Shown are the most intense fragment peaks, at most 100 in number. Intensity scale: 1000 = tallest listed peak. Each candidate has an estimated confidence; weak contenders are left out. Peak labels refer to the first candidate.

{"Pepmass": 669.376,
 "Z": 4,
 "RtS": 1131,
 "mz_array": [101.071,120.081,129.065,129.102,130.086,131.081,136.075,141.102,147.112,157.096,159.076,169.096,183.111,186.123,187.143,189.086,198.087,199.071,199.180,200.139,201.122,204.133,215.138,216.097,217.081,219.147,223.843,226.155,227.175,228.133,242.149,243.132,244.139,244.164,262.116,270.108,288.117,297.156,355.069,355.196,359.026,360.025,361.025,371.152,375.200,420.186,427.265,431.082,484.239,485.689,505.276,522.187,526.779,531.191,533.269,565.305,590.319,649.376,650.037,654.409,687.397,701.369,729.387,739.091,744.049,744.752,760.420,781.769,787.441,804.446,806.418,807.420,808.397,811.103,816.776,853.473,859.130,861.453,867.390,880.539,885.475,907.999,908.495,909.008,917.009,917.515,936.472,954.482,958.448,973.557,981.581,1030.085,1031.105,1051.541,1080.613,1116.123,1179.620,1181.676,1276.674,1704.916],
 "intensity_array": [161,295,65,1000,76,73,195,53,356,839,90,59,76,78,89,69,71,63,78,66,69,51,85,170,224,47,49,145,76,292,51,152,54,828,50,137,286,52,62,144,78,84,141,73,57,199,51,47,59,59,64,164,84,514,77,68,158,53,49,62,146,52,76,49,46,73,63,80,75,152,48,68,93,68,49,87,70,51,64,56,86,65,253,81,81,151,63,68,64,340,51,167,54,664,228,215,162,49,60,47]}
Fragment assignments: y1 +K 147.112 | y2 +P 244.164 | y7 807.420 | y8 +F 954.482 | y9 +P 1051.541 | y10 +K 1179.620 | y10^2+ 590.319 | y13^2+ +LNI 760.420 | y15^2+ +QK[+57.0215] 917.009 | y16^2+ +L 973.557 | y16^3+ 649.376 | y17^2+ +L 1030.085 | y18^2+ +T 1080.613 | y19^2+ +A 1116.123 | y20^3+ +E 787.441 | y23^3+ +GAS 859.130 | b2 +VG 157.096 | b3 +A 228.133 | b8 729.387 | b22^3+ 811.103 | y1-NH3 130.086 | y2-H2O 226.155 | y3-H2O 355.196 | y8-H2O 936.472 | y15-H2O^2+ 907.999 | y15-NH3^2+ 908.495 | b4-H2O 297.156 | a2 129.102 | a3 200.139 | GA internal 129.065 | AS-CO internal 131.081 | AS internal 159.076 | TL-CO internal 187.143 | SE-CO internal 189.086 | GAS-H2O internal 198.087 | SE-H2O internal 199.071 | LL-CO internal 199.180 | TL internal 215.138 | GAS internal 216.097 | SE internal 217.081 | LL internal 227.175 | LQ internal 242.149 | LE internal 243.132 | ASE-H2O internal 270.108 | ASE internal 288.117 | LQK[+57.0215] internal 427.265 | imm(Q) 101.071 | imm(F) 120.081 | imm(Y) 136.075 | y15^2+ isotope 917.515
Assignment: VGASEATLLQK[+57.0215]LNIKPFTYGLEPK
Confidence: 0.70
Neutral mass: 2673.475 Da

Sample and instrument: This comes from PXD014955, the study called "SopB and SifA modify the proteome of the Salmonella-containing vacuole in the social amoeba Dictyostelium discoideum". Organisms in this study: Dictyostelium discoideum and Salmonella enterica subsp. enterica serovar Typhimurium str. 14028S. The study asks how the Salmonella Typhimurium effectors SopB and SifA remodel the Salmonella-containing vacuole in the amoeba Dictyostelium discoideum. Fractions enriched in the vacuoles were isolated from amoebae infected with wild-type, sopB or sifA bacteria and analysed by gel-fractionated shotgun proteomics. The sample: fraction: gel slice 7. Protein digestion was performed with trypsin. Instrument: Q Exactive (fragmentation by HCD).